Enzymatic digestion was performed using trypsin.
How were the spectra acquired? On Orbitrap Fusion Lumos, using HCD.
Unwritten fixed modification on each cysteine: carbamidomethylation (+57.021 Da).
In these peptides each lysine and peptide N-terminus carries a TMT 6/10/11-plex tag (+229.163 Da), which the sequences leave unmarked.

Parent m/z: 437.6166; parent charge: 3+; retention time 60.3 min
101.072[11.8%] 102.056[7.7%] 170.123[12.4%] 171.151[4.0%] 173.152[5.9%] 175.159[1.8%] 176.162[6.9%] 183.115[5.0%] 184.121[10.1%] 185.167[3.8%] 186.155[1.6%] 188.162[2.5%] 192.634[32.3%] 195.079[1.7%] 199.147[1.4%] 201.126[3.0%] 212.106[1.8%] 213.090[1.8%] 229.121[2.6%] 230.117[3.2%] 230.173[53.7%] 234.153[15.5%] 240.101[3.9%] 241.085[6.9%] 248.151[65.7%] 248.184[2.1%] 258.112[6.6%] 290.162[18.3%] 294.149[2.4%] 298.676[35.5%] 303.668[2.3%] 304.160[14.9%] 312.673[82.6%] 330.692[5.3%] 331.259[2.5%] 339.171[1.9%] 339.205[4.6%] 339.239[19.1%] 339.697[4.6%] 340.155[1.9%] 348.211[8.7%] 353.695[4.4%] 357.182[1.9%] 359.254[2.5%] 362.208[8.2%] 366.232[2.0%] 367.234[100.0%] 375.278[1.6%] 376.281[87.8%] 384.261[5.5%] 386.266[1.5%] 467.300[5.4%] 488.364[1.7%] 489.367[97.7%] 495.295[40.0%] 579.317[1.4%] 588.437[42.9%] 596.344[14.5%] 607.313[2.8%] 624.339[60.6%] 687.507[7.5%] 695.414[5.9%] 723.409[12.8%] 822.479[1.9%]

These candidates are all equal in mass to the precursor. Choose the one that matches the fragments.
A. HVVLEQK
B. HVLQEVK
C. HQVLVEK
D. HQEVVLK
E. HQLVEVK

Best fit: D
b and y ions matched: 3 for A, 3 for B, 5 for C, 13 for D and 5 for E.

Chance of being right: 0.99
Peak annotations: 101.07: Imm-Q, 102.06: Imm-E, 171.15: internal VV-CO, 184.12: b1++, 199.15: internal VV, 201.13: internal EV-CO, 229.12: internal EV, 230.12: internal QE-CO, 230.17: whole tag, 240.10: internal QE-H2O, 248.15: b2++, 258.11: internal QE, 303.67: b3-H2O++, 304.16: b3-NH3++, 312.67: b3++, 339.17: internal QEV-H2O, 339.24: a1, 353.70: b4-NH3++, 357.18: internal QEV, 359.25: y1-NH3, 362.21: b4++, 367.23: b1, 376.28: y1, 467.30: a2, 489.37: y2, 495.30: b2, 588.44: y3, 596.34: a3, 607.31: b3-NH3, 624.34: b3, 687.51: y4, 695.41: a4, 723.41: b4, 822.48: b5